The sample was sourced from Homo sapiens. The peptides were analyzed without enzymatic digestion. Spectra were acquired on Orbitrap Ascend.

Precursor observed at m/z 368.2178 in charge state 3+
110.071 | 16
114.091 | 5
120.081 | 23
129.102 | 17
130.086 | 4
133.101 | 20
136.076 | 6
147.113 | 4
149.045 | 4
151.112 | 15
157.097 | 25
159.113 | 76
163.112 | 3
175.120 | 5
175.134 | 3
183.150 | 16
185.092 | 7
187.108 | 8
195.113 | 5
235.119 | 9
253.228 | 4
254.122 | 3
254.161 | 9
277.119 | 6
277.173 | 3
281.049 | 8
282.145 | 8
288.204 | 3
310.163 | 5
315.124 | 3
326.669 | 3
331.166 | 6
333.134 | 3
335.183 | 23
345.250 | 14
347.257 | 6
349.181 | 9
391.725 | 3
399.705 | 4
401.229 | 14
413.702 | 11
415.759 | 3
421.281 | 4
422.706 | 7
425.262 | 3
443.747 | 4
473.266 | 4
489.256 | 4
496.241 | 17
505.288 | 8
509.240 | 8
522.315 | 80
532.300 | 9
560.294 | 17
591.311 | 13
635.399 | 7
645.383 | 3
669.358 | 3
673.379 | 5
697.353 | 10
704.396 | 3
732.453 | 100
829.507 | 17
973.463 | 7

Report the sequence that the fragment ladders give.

The neutral mass calculated from the precursor m/z 368.2178 and charge 3+ is 1101.632 Da.

Reading the y ions from the C-terminus, with water plus a proton (19.018) as the start:
y1 175.120: +156.102 = R
y2 288.204: +113.084 = L/I
y3 425.262: +137.058 = H
y4 522.315: +97.053 = P
y5 635.399: +113.084 = L/I
y6 732.453: +97.054 = P
y7 829.507: +97.054 = P
The whole peptide (MH+) lies 273.13 above the last y ion, matching an unread stretch

That gives [273.13 Da]PPLPHLR; these steps do not settle the rest. L = Leu or Ile.

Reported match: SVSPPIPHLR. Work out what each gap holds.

273.13: SVS, 273.132 by calculation
Its calculated mass is 1101.629 Da, and the precursor gives 1101.632.

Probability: 0.99
Assignments: 175.120 is y1 +R, 288.204 is y2 +L, 425.262 is y3 +H, 522.315 is y4 +P, 635.399 is y5 +I, 732.453 is y6 +P, 829.507 is y7 +P, 277.173 is y7+++, 187.108 is b2 +SV, 505.288 is y4-NH3, 159.113 is a2, 157.097 is internal-SP-CO, 185.092 is internal-SP, 195.113 is internal-PP, 235.119 is internal-PH, 282.145 is internal-SPP, 110.071 is Imm-H